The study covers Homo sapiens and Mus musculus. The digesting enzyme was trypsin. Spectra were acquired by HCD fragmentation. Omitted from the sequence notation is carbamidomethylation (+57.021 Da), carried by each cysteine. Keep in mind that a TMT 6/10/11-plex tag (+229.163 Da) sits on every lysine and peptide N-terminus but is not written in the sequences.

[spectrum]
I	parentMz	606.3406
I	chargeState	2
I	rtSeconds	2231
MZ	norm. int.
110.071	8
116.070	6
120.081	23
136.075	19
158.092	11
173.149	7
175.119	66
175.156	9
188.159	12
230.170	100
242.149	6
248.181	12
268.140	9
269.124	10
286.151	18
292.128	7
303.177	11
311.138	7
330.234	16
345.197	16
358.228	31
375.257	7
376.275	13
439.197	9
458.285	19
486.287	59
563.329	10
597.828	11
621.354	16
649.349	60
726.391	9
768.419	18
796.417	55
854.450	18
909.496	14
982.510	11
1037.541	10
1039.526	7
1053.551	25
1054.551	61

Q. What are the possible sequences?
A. QQYFIQR
Confidence: 99%

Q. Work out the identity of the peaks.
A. 230.170 whole tag, 175.119 y1, 649.349 b3, 486.287 b2, 796.417 b4, 358.228 b1, 120.081 imm. F, 136.075 imm. Y, 854.450 y6, 286.151 y2-17, 768.419 a4, 621.354 a3, 330.234 a1, 909.496 b5, 158.092 y1-17, 597.828 p-17(2+), 303.177 y2, 563.329 y4, 726.391 y5, 439.197 int QYF, 292.128 int QY, 311.138 int YF, 242.149 int IQ

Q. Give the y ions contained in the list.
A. y1, y2, y4, y5 and y6.

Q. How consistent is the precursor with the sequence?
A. Expected m/z 606.3403; deviation +0.4 ppm.